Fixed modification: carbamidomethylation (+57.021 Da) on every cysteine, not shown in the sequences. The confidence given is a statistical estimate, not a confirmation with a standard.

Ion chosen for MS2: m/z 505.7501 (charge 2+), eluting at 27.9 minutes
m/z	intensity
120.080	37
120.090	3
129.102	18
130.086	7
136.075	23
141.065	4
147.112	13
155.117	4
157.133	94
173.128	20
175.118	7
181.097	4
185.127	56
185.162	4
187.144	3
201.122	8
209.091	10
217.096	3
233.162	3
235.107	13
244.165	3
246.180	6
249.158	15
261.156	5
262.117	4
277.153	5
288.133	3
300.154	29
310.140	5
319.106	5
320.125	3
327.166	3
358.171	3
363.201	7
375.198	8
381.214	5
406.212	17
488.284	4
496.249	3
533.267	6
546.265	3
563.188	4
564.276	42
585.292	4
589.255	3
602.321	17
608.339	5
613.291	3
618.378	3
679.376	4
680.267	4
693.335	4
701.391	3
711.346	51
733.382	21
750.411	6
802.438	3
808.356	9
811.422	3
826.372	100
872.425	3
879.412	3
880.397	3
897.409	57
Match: LADFGTCVK (confidence 0.99)
Modified residues: only the fixed ones; Chemical formula: C44H71N11O14S; Backbone bonds with an ion: 7 of 8; From protein: Rho-associated protein kinase let-502 (let-502, P92199); Residues: 206-214; Measured neutral mass: 1009.486 Da
Annotated peaks:
826.372 y7
157.133 a2
897.409 y8
185.127 b2
711.346 y6
564.276 y5
120.080 imm F
300.154 b3
129.102 y1-H2O
406.212 y3
147.112 y1
808.356 y7-H2O
130.086 y1-NH3
246.180 y2
319.106 int(GTC)
693.335 y6-H2O
546.265 y5-H2O

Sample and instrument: The sample under study is from Caenorhabditis elegans. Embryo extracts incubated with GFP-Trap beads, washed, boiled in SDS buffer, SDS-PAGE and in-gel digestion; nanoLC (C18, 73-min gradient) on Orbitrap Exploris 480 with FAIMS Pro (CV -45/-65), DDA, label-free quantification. Conditions of this sample: material: embryos; treatment: heat stress (26 °C); extract: GFP-Trap immunoprecipitation. The proteins were cleaved with trypsin. For these measurements the instrument was Orbitrap Exploris 480 and fragmentation was done by HCD.